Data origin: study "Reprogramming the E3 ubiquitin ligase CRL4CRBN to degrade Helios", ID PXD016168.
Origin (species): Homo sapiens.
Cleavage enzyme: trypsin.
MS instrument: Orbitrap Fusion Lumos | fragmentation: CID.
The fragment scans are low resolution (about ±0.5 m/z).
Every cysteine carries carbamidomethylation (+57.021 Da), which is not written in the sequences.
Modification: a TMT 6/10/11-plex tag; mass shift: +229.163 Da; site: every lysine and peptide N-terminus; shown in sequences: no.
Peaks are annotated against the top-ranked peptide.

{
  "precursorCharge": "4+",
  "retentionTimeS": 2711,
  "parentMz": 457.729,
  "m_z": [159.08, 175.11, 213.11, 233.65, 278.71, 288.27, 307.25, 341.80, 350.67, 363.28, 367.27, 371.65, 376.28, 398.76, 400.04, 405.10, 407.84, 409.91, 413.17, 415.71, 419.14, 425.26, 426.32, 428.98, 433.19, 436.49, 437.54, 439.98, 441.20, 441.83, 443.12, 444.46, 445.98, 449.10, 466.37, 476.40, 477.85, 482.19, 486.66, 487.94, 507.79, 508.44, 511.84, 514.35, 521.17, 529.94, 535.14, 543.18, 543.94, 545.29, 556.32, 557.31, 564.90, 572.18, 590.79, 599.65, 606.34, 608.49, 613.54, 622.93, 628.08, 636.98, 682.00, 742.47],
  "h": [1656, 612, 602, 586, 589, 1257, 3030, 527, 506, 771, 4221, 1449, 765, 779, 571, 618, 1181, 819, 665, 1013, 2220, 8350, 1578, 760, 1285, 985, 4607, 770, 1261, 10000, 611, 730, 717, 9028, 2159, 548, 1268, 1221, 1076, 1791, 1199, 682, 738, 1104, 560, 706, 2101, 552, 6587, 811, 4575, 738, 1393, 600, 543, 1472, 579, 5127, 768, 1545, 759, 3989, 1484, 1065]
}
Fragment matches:
* 159.08 = imm(W)
* 175.11 = y1+
* 233.65 = b2++
* 278.71 = y4++
* 288.27 = y2+
* 307.25 = b3++
* 367.27 = b1+
* 407.84 = b5++
* 425.26 = y3+
* 426.32 = y3+ iso1
* 428.98 = y6++
* 466.37 = b2+
* 477.85 = b7-H2O++
* 486.66 = b7++
* 487.94 = y12+++
* 507.79 = y8++
* 543.94 = b8++
* 556.32 = y4+
* 557.31 = y4+ iso1
* 564.90 = y9++
* 608.49 = y10++
* 636.98 = b9++
* 682.00 = y11++
* 742.47 = y5+
Ranking:
  HVM[Oxidation]SNTGNWMHIR, very high, 99%
PTMs: oxidation on M3; Formula: C75[13C]4H123N24[15N]O21S2; Calculated mass: 1826.8871 Da; Cleavages seen: 11 of 12; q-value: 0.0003; Protein match: Nucleoporin NUP35 (NUP35, Q8NFH5); Residues: 202-214; Species: Homo sapiens; Precursor neutral mass: 1826.887 Da; Stretches of unproven order: T6-G7